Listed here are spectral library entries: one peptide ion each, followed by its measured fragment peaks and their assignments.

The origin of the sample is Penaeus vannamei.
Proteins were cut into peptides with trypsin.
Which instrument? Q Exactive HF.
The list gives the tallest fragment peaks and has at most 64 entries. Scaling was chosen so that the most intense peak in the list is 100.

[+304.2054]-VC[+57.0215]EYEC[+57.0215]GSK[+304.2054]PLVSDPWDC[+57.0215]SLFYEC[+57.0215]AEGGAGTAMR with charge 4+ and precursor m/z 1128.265
110.072 9
133.043 16 immonium C(cam)
136.076 45 immonium Y
139.086 9
141.093 26
147.110 20
159.092 17 immonium W
175.119 32 y1
201.182 9
203.184 35
205.190 13
221.194 40
223.202 13
232.075 9 internal C[+57.0215]A
253.079 16
283.144 16 internal FY-CO
284.142 12 internal PW
293.113 13 internal EY
305.207 21
306.158 17 y2
311.138 9 internal FY
361.114 8 internal EC[+57.0215]A
377.197 21 y3
399.166 43 internal DPW
404.275 32
433.266 11
451.314 11
468.188 9
478.244 11 y4
512.274 11 internal PLVSD
535.267 44 y5
606.305 17 y6
646.385 11
663.325 32 y7
693.349 11 b3
720.347 92 y8
745.447 43
831.378 8 y9-H2O
847.423 11
849.389 47 y9
852.415 21 b9-H2O²⁺
856.414 10 b4
860.924 8
861.421 100 b9²⁺
910.436 11
920.427 35 y10
941.568 11
952.496 9
966.493 33 b11²⁺
985.455 10 b5
1016.024 55 b12²⁺
1050.537 8 b13-H2O²⁺
1059.546 13 b13²⁺
1072.616 8
1080.457 47 y11
1116.551 9
1117.056 73 b14²⁺
1209.499 37 y12
1316.136 17 b17²⁺
1372.563 36 y13
1430.684 9
1431.154 13 b19-NH3²⁺
1501.648 9
1519.633 22 y14
Estimated probability: 0.99

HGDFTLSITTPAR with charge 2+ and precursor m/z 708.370
110.071 100 immonium H
112.087 5 immonium R-NH3
136.075 11
139.086 6
141.093 9
143.101 8
145.100 10
147.109 9
149.116 5
155.081 5
156.076 8
157.096 5
158.080 19
158.093 5 y1-NH3
159.103 5
160.087 15
163.097 8
163.110 10
167.093 8 a2
175.119 30 y1
195.088 30 b2
201.182 18
203.183 11
205.190 8
211.107 7
219.195 14
221.193 8
223.199 6
253.079 14
274.186 6
292.103 12 b3-H2O
305.207 13
310.114 18 b3
317.169 5
321.200 40
323.220 11
326.182 10 y3-NH3
343.206 6 y3
369.253 15
388.228 10
420.235 5
425.793 5
451.314 11
460.304 5
469.310 5
503.254 13
503.335 8
519.341 5
533.342 8
540.217 6 b5-H2O
545.302 5 y5
566.287 5
618.284 5
658.388 5 y6
691.370 7
745.421 14 y7
852.381 5
858.509 8 y8
959.551 8 y9
981.507 6
1062.526 9
1106.614 9 y10
1221.641 8 y11
1278.664 17 y12
Estimated probability: 0.99

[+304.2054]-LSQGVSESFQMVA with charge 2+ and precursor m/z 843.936
101.071 38 immonium Q
102.055 19 immonium E
104.053 25 immonium M
110.071 80
130.050 23
133.043 20
136.076 77
139.087 26
141.093 42
143.101 23
145.099 33
147.076 28
147.110 41
149.116 23
157.096 30
158.081 29
159.092 66
159.104 19
160.087 26
163.111 27
169.097 15
175.119 51
183.149 23
199.071 18
201.182 67
203.121 23
203.183 49
205.190 29
207.112 23
210.025 31
211.144 17
213.087 18
216.098 19
219.192 58
221.194 45
223.201 27
227.101 18
235.106 22
253.078 71
276.134 37
286.103 42
305.207 52
323.217 43
363.167 15
395.240 21
404.278 66
418.291 100 b1
451.314 63
495.761 21
505.322 19 b2
517.364 45
537.785 18
630.446 25
633.384 23 b3
648.352 23
666.334 16
690.404 31 b4
747.416 21
789.471 86 b5
876.501 21 b6
1005.549 35 b7
1074.563 45 b8-H2O
1092.576 39 b8
1367.717 17 b10
Estimated probability: 0.99

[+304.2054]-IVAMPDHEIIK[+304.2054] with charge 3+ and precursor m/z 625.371
104.053 7 immonium M
110.071 56 immonium H
136.076 16
139.087 4
141.093 8
143.101 11
143.110 4
145.099 14
145.110 4
147.110 6
155.081 4
156.077 7
159.091 9
159.104 4
160.088 4
161.110 4
163.111 9
175.119 9
201.182 27
203.183 7
207.097 5
219.193 24
221.194 9
222.123 8
250.118 13
253.077 7
267.108 5
279.143 4
305.208 16
307.139 100
323.218 9
350.144 3 internal PDH
374.218 4
390.297 4 a1
392.229 34
404.278 4
418.293 30 b1
420.224 46
426.218 4
451.315 35 y1
472.296 4 y5²⁺
479.188 4 internal PDHE
501.277 4
503.262 18
517.362 8 b2
520.265 21
520.795 10
534.791 12 b7²⁺
544.293 4
553.289 5
564.399 18 y2
578.336 4 y7²⁺
588.401 17 b3
590.300 4 b8-H2O²⁺
593.321 4
599.316 19 b8²⁺
608.299 6
619.360 4 parent-H2O³⁺
620.325 3
677.486 12 y3
719.438 12 b4
804.452 6
806.531 6 y4
931.520 12 b6
Estimated probability: 0.99

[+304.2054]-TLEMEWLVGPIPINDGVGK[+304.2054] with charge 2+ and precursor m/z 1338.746
139.086 33
141.093 25
143.100 7
145.099 9
147.110 25
149.116 31
157.097 11 internal VG
159.104 11
175.119 8
183.150 11
201.181 9
203.183 31
204.085 7
205.190 38
211.144 10 internal PI
219.193 7
221.194 27
223.200 25
253.079 18
305.206 25
311.171 6
325.188 9
362.227 11
388.243 29
404.275 32
406.254 38 b1
440.209 8 internal PIND
451.312 30 y1
491.342 7 a2
501.328 6 b2-H2O
508.333 43 y2
519.339 27 b2
570.259 6
598.298 8
599.300 15
607.397 6 y3
620.389 7 a3
648.380 63 b3
664.423 64 y4
751.427 6 a4
779.431 49 b4
799.427 8
880.472 12 a5
883.443 7
893.488 19 y6
894.505 7
907.463 8
908.463 100 b5
1050.525 7
1066.553 25
1076.519 7 b6-H2O
1094.540 64 b6
1103.630 60 y8
1179.628 8 a7
1207.628 68 b7
1225.628 7
1296.694 31
1306.691 37 b8
1313.762 13 y10
1320.677 6
1322.674 38
1363.715 13 b9
1370.790 29 y11
1470.844 7
Estimated probability: 0.99

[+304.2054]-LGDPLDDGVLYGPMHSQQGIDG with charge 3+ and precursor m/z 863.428
110.072 41 immonium H
130.065 8
136.076 67 immonium Y
139.087 16
141.093 18
143.101 9
143.119 12
145.099 14
147.110 18
149.117 10
156.077 14
157.097 10
158.081 15
159.091 11
160.088 8
163.111 11
171.113 9
173.056 10 y2-H2O
173.129 8
175.120 15
183.149 14
191.066 24 y2
199.107 8
201.124 12
201.183 31
203.184 22
205.191 16
211.144 12
219.193 27
221.195 23
223.201 16
227.103 14
229.120 9
233.128 9
253.079 100
305.207 22
323.218 10
326.171 11 internal DPL
344.201 11
353.144 14
376.243 30
404.275 14
418.292 32 b1
420.233 8
440.275 8
451.315 37
475.315 9 b2
498.220 9 internal PLDDG
544.282 10
565.358 14
590.340 86 b3
647.365 9
746.436 13
766.330 12
791.462 12
800.477 12 b5
915.508 12 b6
986.424 8
1030.553 9 b7
1087.554 48 b8
1126.505 12 y11
1143.566 9
1186.622 28 b9
1299.711 9 b10
Estimated probability: 0.99